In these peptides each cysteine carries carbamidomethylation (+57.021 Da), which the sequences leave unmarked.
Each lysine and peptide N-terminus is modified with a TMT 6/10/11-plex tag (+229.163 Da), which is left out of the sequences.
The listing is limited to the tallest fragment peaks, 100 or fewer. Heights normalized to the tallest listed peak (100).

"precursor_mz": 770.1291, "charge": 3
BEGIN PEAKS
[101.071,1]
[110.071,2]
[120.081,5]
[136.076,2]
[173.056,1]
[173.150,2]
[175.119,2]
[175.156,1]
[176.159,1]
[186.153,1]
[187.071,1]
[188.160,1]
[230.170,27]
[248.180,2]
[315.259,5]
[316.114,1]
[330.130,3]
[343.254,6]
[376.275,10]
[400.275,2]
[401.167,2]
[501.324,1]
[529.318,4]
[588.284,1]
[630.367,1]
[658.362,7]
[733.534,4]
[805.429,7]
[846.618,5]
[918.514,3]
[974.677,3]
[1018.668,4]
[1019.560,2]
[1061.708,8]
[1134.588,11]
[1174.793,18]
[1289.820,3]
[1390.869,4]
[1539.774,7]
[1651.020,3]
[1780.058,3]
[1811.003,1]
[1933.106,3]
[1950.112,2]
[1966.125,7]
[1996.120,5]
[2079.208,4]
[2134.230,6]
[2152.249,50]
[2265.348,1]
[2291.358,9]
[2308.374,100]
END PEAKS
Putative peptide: IGEEFLTDLSQLKK [very high]
Theoretical neutral mass: 2307.3658 Da; Mass error: -0.2 ppm; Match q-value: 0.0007; Source protein: Glycogen phosphorylase, brain form (PYGB, P11216); Position in protein: 508-521; Organism: Homo sapiens; Measured neutral mass: 2307.365 Da; Order not shown by the fragments: none
Marked peaks:
ion	m/z
precursor	2308.374
tag ion	230.170
y6	1174.793
b8	1134.588
y1	376.275
y5	1061.708
b5	805.429
y13	1966.125
b4	658.362
b1	343.254
y3	846.618
a1	315.259
imm. F	120.081
y8	1390.869
y2	733.534
b3	529.318
y4	974.677
b6	918.514
y10	1651.020
y11	1780.058
b13	1933.106
y7	1289.820
b7	1019.560
b2	400.275
imm. Q	101.071
int(GEE)	316.114
a3	501.324
a4	630.367

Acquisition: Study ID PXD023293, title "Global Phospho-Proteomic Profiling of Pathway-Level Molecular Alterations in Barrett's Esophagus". Species: Homo sapiens. Proteins were proteolysed with trypsin. Recorded on Q Exactive HF-X. Where isotope peaks gave a fragment's charge, it was converted to its singly charged m/z.